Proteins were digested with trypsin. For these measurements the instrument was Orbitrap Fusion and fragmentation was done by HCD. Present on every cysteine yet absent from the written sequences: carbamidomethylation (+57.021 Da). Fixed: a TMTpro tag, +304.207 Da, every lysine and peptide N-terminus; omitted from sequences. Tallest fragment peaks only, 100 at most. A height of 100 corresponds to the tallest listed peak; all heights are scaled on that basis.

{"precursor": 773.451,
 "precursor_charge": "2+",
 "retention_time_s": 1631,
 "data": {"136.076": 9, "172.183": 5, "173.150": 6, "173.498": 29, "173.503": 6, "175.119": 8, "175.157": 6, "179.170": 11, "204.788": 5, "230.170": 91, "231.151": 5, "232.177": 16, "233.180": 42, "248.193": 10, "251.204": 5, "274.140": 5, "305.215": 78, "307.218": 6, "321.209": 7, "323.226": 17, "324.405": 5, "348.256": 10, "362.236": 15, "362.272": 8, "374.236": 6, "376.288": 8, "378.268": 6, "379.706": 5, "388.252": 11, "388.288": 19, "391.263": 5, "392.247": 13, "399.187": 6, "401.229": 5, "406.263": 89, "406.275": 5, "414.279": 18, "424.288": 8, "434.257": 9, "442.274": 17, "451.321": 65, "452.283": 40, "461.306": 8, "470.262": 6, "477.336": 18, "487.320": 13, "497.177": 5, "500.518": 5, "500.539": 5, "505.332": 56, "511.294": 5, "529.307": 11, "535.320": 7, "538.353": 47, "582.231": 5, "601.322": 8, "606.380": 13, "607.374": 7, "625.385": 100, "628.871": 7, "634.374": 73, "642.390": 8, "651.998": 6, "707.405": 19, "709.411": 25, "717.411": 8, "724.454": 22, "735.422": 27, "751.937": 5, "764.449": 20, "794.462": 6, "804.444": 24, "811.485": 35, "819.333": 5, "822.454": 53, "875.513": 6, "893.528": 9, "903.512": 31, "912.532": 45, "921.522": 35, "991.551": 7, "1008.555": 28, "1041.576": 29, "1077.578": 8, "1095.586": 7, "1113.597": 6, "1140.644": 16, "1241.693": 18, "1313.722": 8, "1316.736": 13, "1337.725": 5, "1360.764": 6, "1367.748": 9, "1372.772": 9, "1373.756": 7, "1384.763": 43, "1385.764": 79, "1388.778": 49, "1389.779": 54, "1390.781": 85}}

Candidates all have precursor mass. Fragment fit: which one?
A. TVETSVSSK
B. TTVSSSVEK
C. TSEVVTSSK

Answer: A
Matched ions (b and y): 16 for A, 5 for B and 8 for C.

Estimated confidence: 0.99
Peak labels: int SVS at 274.140, cleaved tag at 305.215, a1 at 378.268, b1 at 406.263, y1 at 451.321, a2 at 477.336, b2-H2O at 487.320, b2 at 505.332, y2 at 538.353, a3 at 606.380, y3-H2O at 607.374, y3 at 625.385, b3 at 634.374, b4-H2O at 717.411, y4 at 724.454, b4 at 735.422, p-H2O++ at 764.449, y5-NH3 at 794.462, b5-H2O at 804.444, y5 at 811.485, b5 at 822.454, a6 at 893.528, b6-H2O at 903.512, y6 at 912.532, b6 at 921.522, b7 at 1008.555, y7 at 1041.576, b8-H2O at 1077.578, b8 at 1095.586, y8 at 1140.644